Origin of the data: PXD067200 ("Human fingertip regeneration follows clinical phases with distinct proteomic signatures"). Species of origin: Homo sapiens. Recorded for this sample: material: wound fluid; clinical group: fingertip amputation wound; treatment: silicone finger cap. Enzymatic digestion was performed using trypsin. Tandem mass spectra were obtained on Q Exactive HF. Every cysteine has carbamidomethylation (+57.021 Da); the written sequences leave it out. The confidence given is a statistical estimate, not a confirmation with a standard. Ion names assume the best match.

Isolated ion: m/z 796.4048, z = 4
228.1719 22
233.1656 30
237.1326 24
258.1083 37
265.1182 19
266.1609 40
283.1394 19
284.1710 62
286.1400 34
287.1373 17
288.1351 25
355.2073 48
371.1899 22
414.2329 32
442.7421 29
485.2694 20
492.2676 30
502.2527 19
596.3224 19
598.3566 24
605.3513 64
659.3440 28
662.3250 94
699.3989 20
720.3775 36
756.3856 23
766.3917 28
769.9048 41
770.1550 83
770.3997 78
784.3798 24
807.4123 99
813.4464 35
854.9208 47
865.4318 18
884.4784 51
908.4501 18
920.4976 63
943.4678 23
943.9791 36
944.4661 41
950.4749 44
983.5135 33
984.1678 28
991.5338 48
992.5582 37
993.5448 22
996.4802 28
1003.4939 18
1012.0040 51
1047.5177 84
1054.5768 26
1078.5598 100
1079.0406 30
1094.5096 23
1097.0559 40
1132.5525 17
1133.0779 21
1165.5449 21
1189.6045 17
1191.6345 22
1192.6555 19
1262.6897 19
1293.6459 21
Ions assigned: -
Possible sequences: no peptide assigned